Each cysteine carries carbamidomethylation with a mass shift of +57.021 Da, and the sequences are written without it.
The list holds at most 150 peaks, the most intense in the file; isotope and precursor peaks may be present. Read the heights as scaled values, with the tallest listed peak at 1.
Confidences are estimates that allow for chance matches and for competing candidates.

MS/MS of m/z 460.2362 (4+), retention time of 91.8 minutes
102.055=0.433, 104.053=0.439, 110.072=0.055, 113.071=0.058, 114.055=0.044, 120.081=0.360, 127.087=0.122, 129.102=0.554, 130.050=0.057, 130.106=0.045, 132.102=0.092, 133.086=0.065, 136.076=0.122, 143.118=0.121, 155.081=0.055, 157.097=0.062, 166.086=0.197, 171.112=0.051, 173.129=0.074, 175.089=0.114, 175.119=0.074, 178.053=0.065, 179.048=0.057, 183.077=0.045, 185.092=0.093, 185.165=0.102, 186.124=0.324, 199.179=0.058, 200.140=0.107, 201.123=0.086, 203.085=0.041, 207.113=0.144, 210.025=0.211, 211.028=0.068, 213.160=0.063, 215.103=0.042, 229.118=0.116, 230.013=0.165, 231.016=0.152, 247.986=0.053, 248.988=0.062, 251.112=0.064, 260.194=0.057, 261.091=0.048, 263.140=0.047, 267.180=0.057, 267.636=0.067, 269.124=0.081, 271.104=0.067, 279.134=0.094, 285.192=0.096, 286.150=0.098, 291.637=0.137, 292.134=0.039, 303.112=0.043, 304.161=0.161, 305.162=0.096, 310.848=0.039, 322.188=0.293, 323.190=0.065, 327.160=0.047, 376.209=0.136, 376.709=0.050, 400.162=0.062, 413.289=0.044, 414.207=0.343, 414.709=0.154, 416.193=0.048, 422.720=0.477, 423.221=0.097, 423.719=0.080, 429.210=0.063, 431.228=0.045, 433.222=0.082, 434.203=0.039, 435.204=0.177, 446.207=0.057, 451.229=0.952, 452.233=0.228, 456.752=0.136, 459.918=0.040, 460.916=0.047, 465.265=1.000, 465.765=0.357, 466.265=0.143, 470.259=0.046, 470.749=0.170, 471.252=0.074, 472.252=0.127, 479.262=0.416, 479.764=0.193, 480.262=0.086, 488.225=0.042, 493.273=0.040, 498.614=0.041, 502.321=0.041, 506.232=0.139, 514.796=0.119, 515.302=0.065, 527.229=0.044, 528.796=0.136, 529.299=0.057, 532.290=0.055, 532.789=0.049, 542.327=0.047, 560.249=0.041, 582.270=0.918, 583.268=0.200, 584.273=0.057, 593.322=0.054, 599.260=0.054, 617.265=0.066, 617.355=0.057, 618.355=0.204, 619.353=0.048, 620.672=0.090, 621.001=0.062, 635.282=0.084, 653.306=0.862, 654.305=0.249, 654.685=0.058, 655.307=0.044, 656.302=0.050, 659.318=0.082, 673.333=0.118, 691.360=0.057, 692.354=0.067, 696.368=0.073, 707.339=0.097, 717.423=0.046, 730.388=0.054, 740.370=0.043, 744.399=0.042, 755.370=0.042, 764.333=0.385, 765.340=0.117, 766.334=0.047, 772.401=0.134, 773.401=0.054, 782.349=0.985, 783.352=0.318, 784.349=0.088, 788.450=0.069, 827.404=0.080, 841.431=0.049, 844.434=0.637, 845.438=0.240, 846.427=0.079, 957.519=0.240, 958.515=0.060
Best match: GKVKEGMNIVEAMERF [99%]
Modified residues: none
Explained intensity: 59%
Bond coverage: 13 of 15
Protein: Peptidyl-prolyl cis-trans isomerase A (PPIA, P62937)
Organism: Homo sapiens
Neutral mass: 1836.916 Da
Order not shown by the fragments: G1-K2, G6-M7
Fragment annotation: 102.055 Imm-E, 104.053 Imm-M, 120.081 Imm-F, 166.086 y1, 175.089 AM-CO internal, 185.165 IV-CO internal, 186.124 b2, 201.123 VE-CO internal, 203.085 AM internal, 213.160 IV internal, 229.118 VE internal, 261.091 ME internal, 267.180 b3-H2O, 285.192 b3, 286.150 ER internal, 291.637 y4++, 303.112 GMN internal, 322.188 y2, 323.190 y2 isotope, 327.160 y5++, 413.289 b4, 414.207 b8-NH3++, 414.709 b8-NH3++ isotope, 416.193 GMNI internal, 422.720 b8++, 423.221 b8++ isotope, 423.719 b8++ 2nd isotope, 433.222 y3-H2O, 434.203 y3-NH3, 446.207 KEGM internal, 451.229 y3, 452.233 y3 isotope, 470.259 b9-H2O++, 470.749 b9-NH3++, 471.252 b9-NH3++ isotope, 479.262 b9++, 479.764 b9++ isotope, 480.262 b9++ 2nd isotope, 488.225 AMER internal, 528.796 b10++, 529.299 b10++ isotope, 542.327 b5, 582.270 y4, 583.268 y4 isotope, 584.273 y4 2nd isotope, 593.322 b11++, 653.306 y5, 654.305 y5 isotope, 655.307 y5 2nd isotope, 730.388 b7, 764.333 y6-H2O, 765.340 y6-H2O isotope, 782.349 y6, 783.352 y6 isotope, 784.349 y6 2nd isotope, 827.404 b8-NH3, 844.434 b8, 845.438 b8 isotope, 957.519 b9, 958.515 b9 isotope

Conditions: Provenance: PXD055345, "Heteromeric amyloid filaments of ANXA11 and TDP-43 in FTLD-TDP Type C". organism=Homo sapiens. Digested with chymotrypsin. How were the spectra acquired? On Q Exactive Plus, using HCD.